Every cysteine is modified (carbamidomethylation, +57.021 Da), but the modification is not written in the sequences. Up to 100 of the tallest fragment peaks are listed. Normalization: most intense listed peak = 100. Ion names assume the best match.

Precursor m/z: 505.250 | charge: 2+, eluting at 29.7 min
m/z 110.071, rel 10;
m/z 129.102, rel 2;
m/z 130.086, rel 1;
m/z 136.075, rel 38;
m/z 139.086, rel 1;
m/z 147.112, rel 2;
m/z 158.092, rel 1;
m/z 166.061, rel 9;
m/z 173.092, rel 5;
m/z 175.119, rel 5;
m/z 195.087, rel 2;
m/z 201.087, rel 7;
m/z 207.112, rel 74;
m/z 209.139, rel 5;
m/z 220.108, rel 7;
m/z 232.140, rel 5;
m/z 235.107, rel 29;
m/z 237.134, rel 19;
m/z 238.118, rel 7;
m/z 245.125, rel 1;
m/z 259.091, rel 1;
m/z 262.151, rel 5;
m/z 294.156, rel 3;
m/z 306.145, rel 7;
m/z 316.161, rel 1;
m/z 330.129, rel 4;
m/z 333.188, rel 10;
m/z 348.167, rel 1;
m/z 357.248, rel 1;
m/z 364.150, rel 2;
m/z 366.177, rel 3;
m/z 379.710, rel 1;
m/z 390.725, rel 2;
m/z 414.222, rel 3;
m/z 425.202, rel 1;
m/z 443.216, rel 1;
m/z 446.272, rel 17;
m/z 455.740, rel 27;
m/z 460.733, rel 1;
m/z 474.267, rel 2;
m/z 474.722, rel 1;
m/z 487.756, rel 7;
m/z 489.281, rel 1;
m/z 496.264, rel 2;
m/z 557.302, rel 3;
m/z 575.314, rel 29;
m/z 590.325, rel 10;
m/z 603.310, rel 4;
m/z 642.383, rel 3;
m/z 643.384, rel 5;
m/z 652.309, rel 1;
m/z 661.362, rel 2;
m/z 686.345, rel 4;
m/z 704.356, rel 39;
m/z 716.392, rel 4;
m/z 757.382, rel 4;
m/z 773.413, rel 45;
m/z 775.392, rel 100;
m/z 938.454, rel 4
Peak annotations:
ion	m/z
immonium Y	136.075
y1-NH3	158.092
internal AE-CO	173.092
y1	175.119
internal AE	201.087
a2	207.112
b2	235.107
y2-NH3	245.125
internal EE	259.091
y2	262.151
b3	306.145
y3-NH3	316.161
internal AEE	330.129
y3	333.188
internal YAE	364.150
internal AEEL	443.216
y4	446.272
y5-H2O	557.302
y5	575.314
y6-H2O	686.345
y6	704.356
y7-H2O	757.382
y7	775.392
y8	938.454
Candidates, best first:
#1 AYAEELASR (99%)
Modifications: none
Elemental formula: C43H68N12O16
Theoretical neutral mass: 1008.4876 Da
Cleavages seen: 8 of 8
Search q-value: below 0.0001
Order taken from the database: none
Probably mixed in: VHGLEIEGR (2+), giving y2 232.140, b2 237.134, b3 294.156, y4 474.267, y5 603.310, y6 716.392, y7 773.413

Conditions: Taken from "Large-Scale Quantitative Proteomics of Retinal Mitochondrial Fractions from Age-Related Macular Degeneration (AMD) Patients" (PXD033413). Species of origin: Homo sapiens. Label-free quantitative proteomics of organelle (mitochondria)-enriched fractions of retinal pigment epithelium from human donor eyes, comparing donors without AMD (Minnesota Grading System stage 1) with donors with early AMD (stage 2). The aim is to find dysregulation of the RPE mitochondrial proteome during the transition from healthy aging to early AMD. Sample conditions: material: retinal pigment epithelium, organelle-enriched fraction; clinical group: no AMD (Minnesota Grading System stage 1). Protein cleavage by trypsin. The instrument in this experiment was Orbitrap Fusion Lumos.